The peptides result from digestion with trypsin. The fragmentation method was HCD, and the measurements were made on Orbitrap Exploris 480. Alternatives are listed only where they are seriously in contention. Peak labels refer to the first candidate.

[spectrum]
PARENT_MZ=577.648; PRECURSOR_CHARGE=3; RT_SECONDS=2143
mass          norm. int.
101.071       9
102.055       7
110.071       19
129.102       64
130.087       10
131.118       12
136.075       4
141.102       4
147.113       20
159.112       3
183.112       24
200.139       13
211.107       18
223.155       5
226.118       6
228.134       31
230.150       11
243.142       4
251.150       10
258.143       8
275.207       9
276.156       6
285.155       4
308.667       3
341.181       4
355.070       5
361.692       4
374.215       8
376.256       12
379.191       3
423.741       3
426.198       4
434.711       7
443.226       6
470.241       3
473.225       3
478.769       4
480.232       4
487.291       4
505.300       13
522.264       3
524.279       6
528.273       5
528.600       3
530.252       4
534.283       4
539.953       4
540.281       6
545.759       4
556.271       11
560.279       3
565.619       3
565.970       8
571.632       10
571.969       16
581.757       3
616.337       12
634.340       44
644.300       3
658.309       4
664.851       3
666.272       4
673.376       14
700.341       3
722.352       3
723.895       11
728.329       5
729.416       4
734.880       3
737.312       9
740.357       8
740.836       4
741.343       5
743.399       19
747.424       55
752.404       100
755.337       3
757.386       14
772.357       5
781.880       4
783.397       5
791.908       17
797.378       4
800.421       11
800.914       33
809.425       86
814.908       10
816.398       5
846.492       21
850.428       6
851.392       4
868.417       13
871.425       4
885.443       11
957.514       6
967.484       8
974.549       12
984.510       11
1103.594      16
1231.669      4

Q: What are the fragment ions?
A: 101.071 (imm. Q) | 102.055 (imm. E) | 129.102 (y(1)-H2O+) | 130.087 (y(1)-NH3+) | 147.113 (y(1)+) | 200.139 (a(2)+) | 211.107 (b(2)-NH3+) | 228.134 (b(2)+) | 230.150 (internal TK) | 258.143 (internal KE) | 275.207 (y(2)+) | 285.155 (b(3)+) | 308.667 (y(5)-H2O++) | 374.215 (y(6)++) | 376.256 (y(3)+) | 379.191 (b(7)++) | 434.711 (b(8)-NH3++) | 443.226 (b(8)++) | 473.225 (internal IEET) | 478.769 (y(8)-H2O++) | 487.291 (y(4)-H2O+) | 505.300 (y(4)+) | 539.953 (y(14)+++) | 571.969 (precursor-NH3+++) | 634.340 (y(5)+) | 664.851 (y(11)-NH3++) | 673.376 (y(11)++) | 723.895 (y(12)++) | 729.416 (y(6)-H2O+) | 740.357 (b(7)-NH3+) | 743.399 (y(13)-H2O++) | 747.424 (y(6)+) | 752.404 (y(13)++) | 757.386 (b(7)+) | 800.421 (y(14)-H2O++) | 800.914 (y(14)-NH3++) | 809.425 (y(14)++) | 846.492 (y(7)+) | 868.417 (b(8)-NH3+) | 885.443 (b(8)+) | 957.514 (y(8)-NH3+) | 967.484 (b(9)-NH3+) | 974.549 (y(8)+) | 984.510 (b(9)+) | 1103.594 (y(9)+)

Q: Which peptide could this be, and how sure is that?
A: {"LNGTNKEQVIEETKK": 0.99}